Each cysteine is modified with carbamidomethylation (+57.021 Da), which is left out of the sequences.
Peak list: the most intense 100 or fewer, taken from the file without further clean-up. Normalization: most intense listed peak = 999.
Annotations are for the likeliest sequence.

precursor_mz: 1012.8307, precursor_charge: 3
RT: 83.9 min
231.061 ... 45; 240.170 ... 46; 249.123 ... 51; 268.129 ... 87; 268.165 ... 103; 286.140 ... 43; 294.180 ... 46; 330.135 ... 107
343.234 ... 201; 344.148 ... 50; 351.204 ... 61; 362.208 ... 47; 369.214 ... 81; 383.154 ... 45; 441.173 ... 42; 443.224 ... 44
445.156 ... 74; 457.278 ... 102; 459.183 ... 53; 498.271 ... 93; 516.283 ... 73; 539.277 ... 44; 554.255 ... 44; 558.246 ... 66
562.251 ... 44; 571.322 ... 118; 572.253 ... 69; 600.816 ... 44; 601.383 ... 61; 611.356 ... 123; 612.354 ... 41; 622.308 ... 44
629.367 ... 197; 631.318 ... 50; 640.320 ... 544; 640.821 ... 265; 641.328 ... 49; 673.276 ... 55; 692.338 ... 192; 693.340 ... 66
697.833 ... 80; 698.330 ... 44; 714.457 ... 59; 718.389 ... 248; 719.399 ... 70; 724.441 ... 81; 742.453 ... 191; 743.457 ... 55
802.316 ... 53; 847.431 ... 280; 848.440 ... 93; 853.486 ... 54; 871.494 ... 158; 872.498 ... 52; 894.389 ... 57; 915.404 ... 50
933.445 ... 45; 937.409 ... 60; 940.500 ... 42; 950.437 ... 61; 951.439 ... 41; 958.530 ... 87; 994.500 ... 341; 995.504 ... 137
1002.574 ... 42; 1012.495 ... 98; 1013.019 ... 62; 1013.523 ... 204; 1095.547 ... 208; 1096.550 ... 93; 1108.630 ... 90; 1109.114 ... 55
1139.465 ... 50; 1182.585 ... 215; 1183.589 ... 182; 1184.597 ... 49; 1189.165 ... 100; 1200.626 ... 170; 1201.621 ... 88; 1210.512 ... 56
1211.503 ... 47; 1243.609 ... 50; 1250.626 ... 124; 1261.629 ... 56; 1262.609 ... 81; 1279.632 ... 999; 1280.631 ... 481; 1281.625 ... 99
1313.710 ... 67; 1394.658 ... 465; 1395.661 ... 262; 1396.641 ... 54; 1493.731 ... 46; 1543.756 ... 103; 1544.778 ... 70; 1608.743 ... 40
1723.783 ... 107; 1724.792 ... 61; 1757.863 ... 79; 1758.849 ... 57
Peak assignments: 343.23 -> y3+ +PVK; 457.28 -> y4+ +N; 571.32 -> y5+ +N; 718.39 -> y6+ +F; 847.43 -> y7+ +E; 994.50 -> y8+ +F; 1095.55 -> y9+ +T; 1182.59 -> y10+ +S; 1279.63 -> y11+ +P; 640.32 -> y11++; 1394.66 -> y12+ +D; 697.83 -> y12++; 1493.73 -> y13+ +V; 1608.74 -> y14+ +D; 1723.78 -> y15+ +D; 268.17 -> b3+ +GPI; 369.21 -> b4+ +T; 516.28 -> b5+ +F; 629.37 -> b6+ +L; 742.45 -> b7+ +L; 871.49 -> b8+ +E; 958.53 -> b9+ +S; 1200.63 -> b11+ +NQ; 1313.71 -> b12+ +I; 1543.76 -> b14+ +DD; 1757.86 -> b16+ +VD; 539.28 -> y9-H2O++; 1261.63 -> y11-H2O+; 1262.61 -> y11-NH3+; 631.32 -> y11-H2O++; 351.20 -> b4-H2O+; 498.27 -> b5-H2O+; 611.36 -> b6-H2O+; 724.44 -> b7-H2O+; 853.49 -> b8-H2O+; 240.17 -> a3+; 714.46 -> a7+; 231.06 -> int(DD); 249.12 -> int(TF); 268.13 -> int(PST-H2O); 286.14 -> int(PST); 344.15 -> int(IDD); 362.21 -> int(ITF); 443.22 -> int(SNQI); 445.16 -> int(DDVD); 459.18 -> int(ESNQ); 562.25 -> int(PSTFE); 612.35 -> b6-H2O+ M+1; 640.82 -> y11++ M+1; 641.33 -> y11++ M+2; 698.33 -> y12++ M+1; 743.46 -> b7+ M+1; 848.44 -> y7+ M+1; 872.50 -> b8+ M+1; 995.50 -> y8+ M+1; 1096.55 -> y9+ M+1; 1183.59 -> y10+ M+1; 1184.60 -> y10+ M+2; 1201.62 -> b11+ M+1; 1280.63 -> y11+ M+1; 1281.63 -> y11+ M+2; 1395.66 -> y12+ M+1; 1724.79 -> y15+ M+1
Best candidate: GPITFLLESNQIDDVDPSTFEFNNPVK 99%
Modifications: none
Calculated mass: 3035.4764 Da
Error: -2.0 ppm
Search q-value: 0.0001
Source protein: Uncharacterized protein (PSYICH_LOCUS6562, A0A9P0GDM4)
Species: Psylliodes chrysocephalus
Observed mass: 3035.470 Da

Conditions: organism=Psylliodes chrysocephalus. The protease here was trypsin. The spectra come from Q Exactive, and fragmentation was by HCD.